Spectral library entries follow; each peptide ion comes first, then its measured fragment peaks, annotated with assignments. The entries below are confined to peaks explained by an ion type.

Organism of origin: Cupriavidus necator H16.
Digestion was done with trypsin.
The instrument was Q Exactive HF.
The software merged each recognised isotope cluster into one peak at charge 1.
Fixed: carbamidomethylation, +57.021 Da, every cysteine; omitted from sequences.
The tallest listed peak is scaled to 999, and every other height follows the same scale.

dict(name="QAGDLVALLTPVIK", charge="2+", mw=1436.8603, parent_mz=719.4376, peakList=[(129.103,61,"y1-H2O+"),(130.087,63,"y1-NH3+"),(147.114,115,"y1+"),(169.134,71,"internal-PV-CO"),(173.056,76,"internal-GD"),(183.078,61,"b2-NH3+"),(197.129,188,"internal-PV"),(215.141,42,"internal-LT"),(260.197,182,"y2+"),(284.199,52,"internal-LVA"),(286.142,37,"internal-GDL"),(298.179,76,"internal-TPV"),(298.213,39,"internal-ALL"),(310.214,86,"internal-PVI"),(355.125,999,"b4-NH3+"),(397.285,32,"internal-LVAL"),(399.261,35,"internal-ALLT"),(411.264,34,"internal-LTPV"),(456.319,564,"y4+"),(468.209,457,"b5-NH3+"),(557.366,145,"y5+"),(567.274,231,"b6-NH3+"),(638.317,89,"b7-NH3+"),(670.452,98,"y6+"),(783.537,129,"y7+"),(854.571,526,"y8+"),(953.637,108,"y9+")])
Chance of being right: 0.99